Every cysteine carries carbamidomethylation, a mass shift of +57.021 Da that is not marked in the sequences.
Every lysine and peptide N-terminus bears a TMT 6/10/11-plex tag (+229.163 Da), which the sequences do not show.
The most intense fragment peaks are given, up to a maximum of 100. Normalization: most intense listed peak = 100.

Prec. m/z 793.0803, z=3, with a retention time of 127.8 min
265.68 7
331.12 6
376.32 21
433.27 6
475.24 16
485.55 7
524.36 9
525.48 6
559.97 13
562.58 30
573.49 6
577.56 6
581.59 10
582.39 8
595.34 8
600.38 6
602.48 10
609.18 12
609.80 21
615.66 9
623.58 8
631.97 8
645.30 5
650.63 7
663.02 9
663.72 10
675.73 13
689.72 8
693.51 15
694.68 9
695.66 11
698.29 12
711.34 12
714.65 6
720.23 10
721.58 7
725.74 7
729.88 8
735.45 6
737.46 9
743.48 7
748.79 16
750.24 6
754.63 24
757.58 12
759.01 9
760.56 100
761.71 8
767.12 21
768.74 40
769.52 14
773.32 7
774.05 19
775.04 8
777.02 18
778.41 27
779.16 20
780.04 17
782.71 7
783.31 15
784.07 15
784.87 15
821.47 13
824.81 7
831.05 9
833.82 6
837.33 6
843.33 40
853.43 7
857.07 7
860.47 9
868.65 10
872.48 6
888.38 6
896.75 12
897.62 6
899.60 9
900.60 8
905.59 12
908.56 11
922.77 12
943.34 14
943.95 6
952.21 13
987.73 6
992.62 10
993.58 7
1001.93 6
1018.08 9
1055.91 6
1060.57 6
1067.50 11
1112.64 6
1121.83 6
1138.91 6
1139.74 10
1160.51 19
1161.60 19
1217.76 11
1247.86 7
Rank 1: ISHTS[+79.9663]PDIPAEVQMSVK
Estimated confidence: more likely than not, 80%
Runners-up: ISHT[+79.9663]SPDIPAEVQMSVK - less likely, 10%; IS[+79.9663]HTSPDIPAEVQMSVK - less likely, 10%
Taxon: Mus musculus | Observed mass: 2376.219 Da
Marked peaks, taking the likeliest candidate:
* 376.32 = y1
* 475.24 = y2 or b7-H3PO4²⁺
* 524.36 = b7²⁺
* 562.58 = y3
* 609.80 = y9²⁺
* 693.51 = y4
* 737.46 = b5-H3PO4
* 760.56 = precursor-H3PO4³⁺
* 821.47 = y5
* 843.33 = b13²⁺
* 857.07 = y14-H3PO4²⁺
* 899.60 = b14-H2O²⁺
* 908.56 = b14²⁺
* 952.21 = b15²⁺
* 992.62 = b16-H2O²⁺
* 1018.08 = y16²⁺
* 1160.51 = b8
* 1217.76 = y9

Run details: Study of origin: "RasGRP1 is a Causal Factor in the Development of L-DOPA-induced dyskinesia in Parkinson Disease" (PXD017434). Origin (species): Mus musculus. Sample details: material: striatum; treatment: L-DOPA; extract: phosphopeptide enrichment (Fe-NTA). The peptides result from digestion with trypsin. Setup: Orbitrap Fusion, CID. MS2 resolution: low (0.5 m/z tolerance).